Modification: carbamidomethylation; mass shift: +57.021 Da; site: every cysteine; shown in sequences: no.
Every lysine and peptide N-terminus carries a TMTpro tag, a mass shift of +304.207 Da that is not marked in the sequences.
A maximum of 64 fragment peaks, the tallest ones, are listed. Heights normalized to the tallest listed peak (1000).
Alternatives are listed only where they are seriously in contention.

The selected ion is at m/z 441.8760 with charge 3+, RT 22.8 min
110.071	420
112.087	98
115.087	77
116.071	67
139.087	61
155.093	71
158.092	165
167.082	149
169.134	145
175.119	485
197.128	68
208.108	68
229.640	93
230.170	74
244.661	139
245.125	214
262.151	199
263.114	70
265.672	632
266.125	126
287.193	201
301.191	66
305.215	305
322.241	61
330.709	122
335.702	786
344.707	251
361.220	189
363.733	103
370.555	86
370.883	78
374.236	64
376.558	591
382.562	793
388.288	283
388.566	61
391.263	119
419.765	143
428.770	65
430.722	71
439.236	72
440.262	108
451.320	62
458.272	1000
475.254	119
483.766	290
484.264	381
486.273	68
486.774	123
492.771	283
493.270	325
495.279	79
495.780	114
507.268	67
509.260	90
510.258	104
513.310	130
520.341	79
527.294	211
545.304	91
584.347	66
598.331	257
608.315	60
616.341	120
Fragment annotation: 112.087 (imm(R-NH3)); 158.092 (y1-NH3+); 175.119 (y1+); 229.640 (y4++); 245.125 (y2-NH3+); 262.151 (y2+); 265.672 (b2-H3PO4++); 301.191 (b3-H3PO4++); 305.215 (whole tag); 361.220 (y3+); 440.262 (y4-H2O+); 458.272 (y4+); 527.294 (y5-H3PO4+); 598.331 (y6-H3PO4+)
Top candidate: S(ph)RAS(ph)PVSR
Probability: 99%
Modified residues: phosphorylation on S1 and phosphorylation on S4
Molecular formula: C42[13C]7H89N15[15N]2O21P2
Theoretical neutral mass: 1322.6070 Da
Share of listed intensity explained: 33%
Cleavages seen: 4 of 7
Protein: Serine/arginine repetitive matrix protein 2 (SRRM2, Q9UQ35)
Species: Homo sapiens
Order taken from the database: S1-S4

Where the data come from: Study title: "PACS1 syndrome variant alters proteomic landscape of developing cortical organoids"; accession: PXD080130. The sample originates from Homo sapiens. Sample details: material: cortical organoids. The proteins underwent trypsin digestion. Instrument: Orbitrap Fusion Lumos; fragmentation: HCD.